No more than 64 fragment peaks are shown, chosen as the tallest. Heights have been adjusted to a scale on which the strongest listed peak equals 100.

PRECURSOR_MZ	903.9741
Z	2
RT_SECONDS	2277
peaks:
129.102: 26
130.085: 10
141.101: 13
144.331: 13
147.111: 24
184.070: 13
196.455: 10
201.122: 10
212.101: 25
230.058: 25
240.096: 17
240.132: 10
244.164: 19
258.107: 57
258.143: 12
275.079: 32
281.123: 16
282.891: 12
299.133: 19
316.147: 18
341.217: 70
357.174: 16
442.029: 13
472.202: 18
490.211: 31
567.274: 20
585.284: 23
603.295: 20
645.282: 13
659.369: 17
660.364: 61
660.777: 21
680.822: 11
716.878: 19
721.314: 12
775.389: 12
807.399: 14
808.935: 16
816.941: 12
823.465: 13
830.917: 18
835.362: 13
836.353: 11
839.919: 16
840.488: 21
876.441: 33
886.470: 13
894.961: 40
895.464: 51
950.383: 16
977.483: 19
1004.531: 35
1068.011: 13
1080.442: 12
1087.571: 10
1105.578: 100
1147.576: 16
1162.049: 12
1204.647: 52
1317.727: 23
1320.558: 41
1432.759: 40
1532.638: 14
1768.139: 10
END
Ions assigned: 129.102 is y_1-H2O | 130.085 is y_1-NH3 | 147.111 is y_1 | 201.122 is internal TV | 258.107 is b_3-H2O | 258.143 is y_2-H2O | 316.147 is internal TVD | 357.174 is b_4-H2O | 472.202 is b_5-H2O | 490.211 is b_5 | 585.284 is b_6-H2O | 603.295 is b_6 | 659.369 is y_11++ | 660.364 is y_5 | 775.389 is y_6 | 816.941 is y_14++ | 830.917 is b_15++ | 876.441 is y_7 | 894.961 is p-H2O++ | 895.464 is p-NH3++ | 1004.531 is y_8 | 1087.571 is y_9-H2O | 1105.578 is y_9 | 1147.576 is b_11 | 1204.647 is y_10 | 1317.727 is y_11 | 1432.759 is y_12
Peptide: SSTVDLVTKTDERVEK
Match confidence: confident
Close rivals: none close
Formula: C75H131N21O30
Theoretical neutral mass: 1805.9371 Da
Precursor error: -1.9 ppm
Matched intensity: 54%
Bonds covered: 10 of 15
From protein: Inositol-1-monophosphatase (LOC115570187, A0A671WEN1)
Protein positions: 38-53

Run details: Sample from Sparus aurata. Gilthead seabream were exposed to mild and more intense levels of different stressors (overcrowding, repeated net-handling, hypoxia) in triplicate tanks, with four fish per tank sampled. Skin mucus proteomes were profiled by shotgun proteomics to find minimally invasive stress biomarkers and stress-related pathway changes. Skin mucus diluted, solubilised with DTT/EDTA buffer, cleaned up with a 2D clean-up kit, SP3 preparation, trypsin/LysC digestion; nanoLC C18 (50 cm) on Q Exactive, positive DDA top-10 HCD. The sample: material: skin mucus; treatment: hypoxia. Digest: trypsin. The instrument used was Q Exactive.